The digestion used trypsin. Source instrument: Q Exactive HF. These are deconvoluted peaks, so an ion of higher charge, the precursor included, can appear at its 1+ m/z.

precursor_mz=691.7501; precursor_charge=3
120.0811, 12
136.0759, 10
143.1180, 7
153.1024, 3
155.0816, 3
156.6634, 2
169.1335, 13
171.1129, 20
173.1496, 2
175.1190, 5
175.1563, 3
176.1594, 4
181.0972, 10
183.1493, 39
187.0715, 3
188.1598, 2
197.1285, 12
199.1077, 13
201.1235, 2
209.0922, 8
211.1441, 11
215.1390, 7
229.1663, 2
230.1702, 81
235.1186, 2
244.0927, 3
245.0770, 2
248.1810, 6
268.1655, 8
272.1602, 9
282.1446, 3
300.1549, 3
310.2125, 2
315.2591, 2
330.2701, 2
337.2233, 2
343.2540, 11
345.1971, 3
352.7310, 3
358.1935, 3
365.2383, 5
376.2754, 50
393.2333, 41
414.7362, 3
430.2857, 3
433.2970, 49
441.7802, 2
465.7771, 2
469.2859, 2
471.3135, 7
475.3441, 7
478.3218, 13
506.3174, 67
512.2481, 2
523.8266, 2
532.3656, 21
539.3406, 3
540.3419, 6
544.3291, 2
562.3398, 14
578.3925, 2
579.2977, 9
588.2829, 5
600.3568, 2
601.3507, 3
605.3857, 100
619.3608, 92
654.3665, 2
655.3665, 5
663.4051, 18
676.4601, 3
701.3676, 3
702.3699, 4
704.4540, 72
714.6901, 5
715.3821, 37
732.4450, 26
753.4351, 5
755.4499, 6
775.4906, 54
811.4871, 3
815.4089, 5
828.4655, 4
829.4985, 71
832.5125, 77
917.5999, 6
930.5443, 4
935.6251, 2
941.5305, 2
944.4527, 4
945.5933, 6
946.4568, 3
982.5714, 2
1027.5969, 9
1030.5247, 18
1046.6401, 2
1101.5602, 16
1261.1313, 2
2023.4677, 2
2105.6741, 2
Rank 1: (+229.16)-YIVVAGITPTPLGEGK(+229.16)
Est. probability: 99%
Modified residues: a TMT 6/10/11-plex tag on the N-terminus and a TMT 6/10/11-plex tag on K16
Elemental formula: C91[13C]8H163N19[15N]2O26
Calculated monoisotopic mass: 2072.2287 Da
Mass error: -0.1 ppm
Bond coverage: 15 of 15
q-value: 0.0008
Neutral mass: 2072.228 Da
Residues the ladder does not order: none
Assignments: 605.3857 [b3], 619.3608 [y4], 230.1702 [tag ion], 832.5125 [b6], 704.4540 [b4], 829.4985 [y6], 506.3174 [b2], 775.4906 [b5], 376.2754 [y1], 433.2970 [y2], 393.2333 [b1], 183.1493 [int(PL-CO)], 732.4450 [y5], 171.1129 [int(VA)], 562.3398 [y3], 478.3218 [a2], 199.1077 [int(TP)], 197.1285 [int(IT-H2O)], 211.1441 [int(PL)], 181.0972 [int(TP-H2O)], 136.0759 [immonium Y], 1027.5969 [y8], 272.1602 [int(GIT)], 268.1655 [int(PLG)], 215.1390 [int(IT)], 143.1180 [int(VA-CO)], 917.5999 [a7], 945.5933 [b7], 365.2383 [a1], 930.5443 [y7], 676.4601 [a4], 811.4871 [y6-H2O], 300.1549 [int(TPT)], 244.0927 [int(GEG)], 187.0715 [int(GE)], 601.3507 [y4-H2O], 282.1446 [int(TPT-H2O)], 465.7771 [y7^2], 1046.6401 [b8], 544.3291 [y3-H2O]